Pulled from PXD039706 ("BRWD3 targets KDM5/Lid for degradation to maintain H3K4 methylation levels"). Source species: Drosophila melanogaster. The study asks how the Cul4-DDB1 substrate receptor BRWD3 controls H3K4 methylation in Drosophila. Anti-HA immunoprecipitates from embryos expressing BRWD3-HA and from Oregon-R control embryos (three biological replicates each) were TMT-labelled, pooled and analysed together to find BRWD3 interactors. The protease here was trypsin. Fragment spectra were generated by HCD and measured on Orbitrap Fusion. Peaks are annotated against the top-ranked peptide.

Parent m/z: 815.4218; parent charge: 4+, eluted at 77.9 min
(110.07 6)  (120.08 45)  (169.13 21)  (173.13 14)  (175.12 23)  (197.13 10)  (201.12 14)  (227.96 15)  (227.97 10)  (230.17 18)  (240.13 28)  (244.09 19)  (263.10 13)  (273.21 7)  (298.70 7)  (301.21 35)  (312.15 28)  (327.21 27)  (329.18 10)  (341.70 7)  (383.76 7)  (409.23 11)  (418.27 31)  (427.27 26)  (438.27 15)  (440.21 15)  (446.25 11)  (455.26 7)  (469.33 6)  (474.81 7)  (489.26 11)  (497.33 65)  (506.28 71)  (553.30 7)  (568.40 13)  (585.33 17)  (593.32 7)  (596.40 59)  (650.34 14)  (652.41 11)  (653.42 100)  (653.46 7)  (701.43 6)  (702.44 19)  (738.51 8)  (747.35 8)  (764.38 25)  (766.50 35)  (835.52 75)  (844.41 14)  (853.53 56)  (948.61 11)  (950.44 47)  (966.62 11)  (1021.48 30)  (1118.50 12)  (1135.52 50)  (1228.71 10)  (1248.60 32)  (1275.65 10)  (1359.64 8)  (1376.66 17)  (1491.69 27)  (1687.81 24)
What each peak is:
175.12 y1 +R
409.23 y3 +PH
506.28 y4 +P
593.32 y5 +S
650.34 y6 +G
764.38 y7 +N
950.44 y9 +GE
1021.48 y10 +A
1135.52 y11 +N
1248.60 y12 +L
1376.66 y13 +Q
1491.69 y14 +D
1687.81 y16 +PV
844.41 y16++
301.21 b1 +[TMT6plex]-A
497.33 b3 +PV
596.40 b4 +V
653.42 b5 +G
766.50 b6 +I
853.53 b7 +S
966.62 b8 +I
1228.71 b10 +FD
489.26 y4-NH3
747.35 y7-NH3
1118.50 y11-NH3
1359.64 y13-NH3
835.52 b7-H2O
948.61 b8-H2O
273.21 a1
469.33 a3
568.40 a4
738.51 a6
169.13 int PV-CO
173.13 int IS-CO
197.13 int PV
201.12 int IS
244.09 int DQ
263.10 int FD
312.15 int PVD
440.21 int PVDQ
553.30 int PVDQL
110.07 H immonium
120.08 F immonium
230.17 intact tag
Matches: {"[TMT6plex]-APVVGISIFDQAGSPVDQLNAGENGSPPHR": "very strong"}
Mods: a TMT 6/10/11-plex tag on the N-terminus; Molecular formula: C139[13C]4H225N40[15N]O46; Precursor mass error: -1.6 ppm; Explained intensity: 80%; Bond coverage: 21 of 29; Source protein: Lethal(2) giant larvae protein (l(2)gl, P08111); Species: Drosophila melanogaster; Order not shown by the fragments: P2-V3, F9-D10, Q11-S14, P15-V16, G22-E23, P28-H29